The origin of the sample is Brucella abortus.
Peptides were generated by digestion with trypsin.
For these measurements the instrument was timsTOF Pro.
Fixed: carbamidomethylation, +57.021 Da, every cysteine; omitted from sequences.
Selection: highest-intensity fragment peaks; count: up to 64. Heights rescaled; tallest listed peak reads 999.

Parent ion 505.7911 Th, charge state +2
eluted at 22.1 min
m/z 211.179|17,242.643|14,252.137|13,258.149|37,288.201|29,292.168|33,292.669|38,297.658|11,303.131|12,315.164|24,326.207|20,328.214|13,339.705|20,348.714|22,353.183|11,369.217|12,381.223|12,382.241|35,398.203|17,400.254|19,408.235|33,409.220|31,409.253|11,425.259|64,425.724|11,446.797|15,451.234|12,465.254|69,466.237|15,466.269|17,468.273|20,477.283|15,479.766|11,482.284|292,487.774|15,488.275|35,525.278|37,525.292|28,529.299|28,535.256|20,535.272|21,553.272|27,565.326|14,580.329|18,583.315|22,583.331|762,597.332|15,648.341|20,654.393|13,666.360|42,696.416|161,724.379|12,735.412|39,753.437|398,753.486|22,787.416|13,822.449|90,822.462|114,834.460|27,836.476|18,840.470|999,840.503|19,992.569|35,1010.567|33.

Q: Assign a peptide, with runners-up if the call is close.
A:
1. GISGLTGHLR, 0.99

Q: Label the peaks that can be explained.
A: y8 = 840.47; y5 = 583.33; y7 = 753.44; y4 = 482.28; y6 = 696.42; y8-H2O = 822.46; y4-NH3 = 465.25; y3 = 425.26; y7-H2O = 735.41; b3 = 258.15; y5²⁺ = 292.17; y3-NH3 = 408.24; internal-LTGH = 409.22; y2 = 288.20; b6 = 529.30; b4 = 315.16; y6²⁺ = 348.71; y6-H2O²⁺ = 339.71; y9-H2O²⁺ = 468.27; b9 = 836.48; y9²⁺ = 477.28; y5-H2O = 565.33; b8-H2O²⁺ = 353.18

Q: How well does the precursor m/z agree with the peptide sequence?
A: Against the calculated m/z of 505.7907, the error is +0.8 ppm.

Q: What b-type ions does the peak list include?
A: b3, b4, b6 and b9.